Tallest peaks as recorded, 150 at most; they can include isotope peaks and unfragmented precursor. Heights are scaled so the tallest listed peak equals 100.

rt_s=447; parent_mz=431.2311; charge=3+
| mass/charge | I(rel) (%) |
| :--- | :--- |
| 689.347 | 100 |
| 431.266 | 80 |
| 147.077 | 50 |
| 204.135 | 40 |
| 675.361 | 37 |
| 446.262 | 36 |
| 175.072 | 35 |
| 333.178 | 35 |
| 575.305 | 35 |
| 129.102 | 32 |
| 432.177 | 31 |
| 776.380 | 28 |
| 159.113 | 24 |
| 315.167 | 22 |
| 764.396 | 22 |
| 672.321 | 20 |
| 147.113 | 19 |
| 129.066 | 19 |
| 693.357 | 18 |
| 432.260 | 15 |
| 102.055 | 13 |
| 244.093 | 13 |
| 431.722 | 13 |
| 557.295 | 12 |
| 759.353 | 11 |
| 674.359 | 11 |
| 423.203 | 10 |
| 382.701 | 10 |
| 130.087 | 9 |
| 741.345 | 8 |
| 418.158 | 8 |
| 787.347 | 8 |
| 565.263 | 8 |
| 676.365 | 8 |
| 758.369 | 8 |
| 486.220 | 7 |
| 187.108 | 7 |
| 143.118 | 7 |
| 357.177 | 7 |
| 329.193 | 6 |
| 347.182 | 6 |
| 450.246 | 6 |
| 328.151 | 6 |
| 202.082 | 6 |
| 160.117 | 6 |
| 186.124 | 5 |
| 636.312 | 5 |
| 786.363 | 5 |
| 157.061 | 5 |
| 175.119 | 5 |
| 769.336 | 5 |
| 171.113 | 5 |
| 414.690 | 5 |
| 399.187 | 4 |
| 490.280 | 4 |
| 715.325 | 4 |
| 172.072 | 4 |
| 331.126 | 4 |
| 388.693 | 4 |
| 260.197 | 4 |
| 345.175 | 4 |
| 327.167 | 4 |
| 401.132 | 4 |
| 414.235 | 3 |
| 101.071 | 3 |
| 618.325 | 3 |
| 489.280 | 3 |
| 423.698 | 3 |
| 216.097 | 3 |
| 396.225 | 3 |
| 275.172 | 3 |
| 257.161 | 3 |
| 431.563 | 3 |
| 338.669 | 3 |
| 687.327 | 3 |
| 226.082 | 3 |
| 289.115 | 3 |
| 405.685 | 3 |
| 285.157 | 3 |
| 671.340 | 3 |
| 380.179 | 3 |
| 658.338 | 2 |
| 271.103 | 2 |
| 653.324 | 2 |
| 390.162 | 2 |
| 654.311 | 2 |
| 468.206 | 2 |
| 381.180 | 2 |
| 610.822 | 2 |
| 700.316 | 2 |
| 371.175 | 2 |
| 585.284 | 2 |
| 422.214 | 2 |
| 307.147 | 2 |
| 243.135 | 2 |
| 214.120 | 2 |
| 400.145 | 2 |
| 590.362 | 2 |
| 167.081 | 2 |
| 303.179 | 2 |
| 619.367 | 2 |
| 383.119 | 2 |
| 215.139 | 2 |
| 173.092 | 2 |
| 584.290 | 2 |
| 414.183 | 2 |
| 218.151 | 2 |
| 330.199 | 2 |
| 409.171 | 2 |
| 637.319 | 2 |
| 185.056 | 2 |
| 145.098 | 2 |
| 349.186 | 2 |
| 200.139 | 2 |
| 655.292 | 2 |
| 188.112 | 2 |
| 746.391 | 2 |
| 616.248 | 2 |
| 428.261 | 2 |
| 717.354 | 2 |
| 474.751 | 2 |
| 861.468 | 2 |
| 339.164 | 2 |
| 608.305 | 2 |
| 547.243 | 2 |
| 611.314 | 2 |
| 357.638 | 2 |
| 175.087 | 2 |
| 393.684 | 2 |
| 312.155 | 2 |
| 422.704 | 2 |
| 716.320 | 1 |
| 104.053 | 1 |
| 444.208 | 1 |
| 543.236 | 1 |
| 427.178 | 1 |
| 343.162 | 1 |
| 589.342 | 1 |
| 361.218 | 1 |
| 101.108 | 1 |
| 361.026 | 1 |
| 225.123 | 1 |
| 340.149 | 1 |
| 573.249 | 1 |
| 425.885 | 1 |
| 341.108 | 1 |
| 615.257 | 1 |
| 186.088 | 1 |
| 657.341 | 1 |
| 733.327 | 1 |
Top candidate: AGSKSPKGEFAGR
ID confidence: 90%
PTMs: none | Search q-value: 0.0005 | Observed mass: 1290.671 Da
What each peak is: [(101.071, "a2"), (101.108, "imm(K)"), (102.055, "imm(E)"), (129.066, "b2"), (175.119, "y1"), (216.097, "b3"), (303.179, "y3"), (327.167, "b4-17"), (382.701, "y7^2"), (450.246, "y4"), (474.751, "y9^2"), (610.822, "y12^2"), (636.312, "y6"), (637.319, "y6+i"), (746.391, "y7-18"), (764.396, "y7"), (861.468, "y8")]
Likely interfering peptide: SSNEIEGK, charge 2, m/z 432.21; its peaks: y1 147.113, b2 175.072, y2 204.135, b3 289.115, y3 333.178, b4 418.158, y4 446.262, y5 575.305, y6 689.347, y7 776.380

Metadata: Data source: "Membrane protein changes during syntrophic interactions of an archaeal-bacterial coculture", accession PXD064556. Species in the dataset: Nitratidesulfovibrio vulgaris str. Hildenborough and Methanococcus maripaludis S2. Sample conditions: treatment: monoculture; material: whole cells; medium: CCMA medium, anaerobic, 37 °C; time: stationary phase. Proteolysis was carried out with trypsin. Spectra were acquired by HCD fragmentation; the instrument was Orbitrap Exploris 480.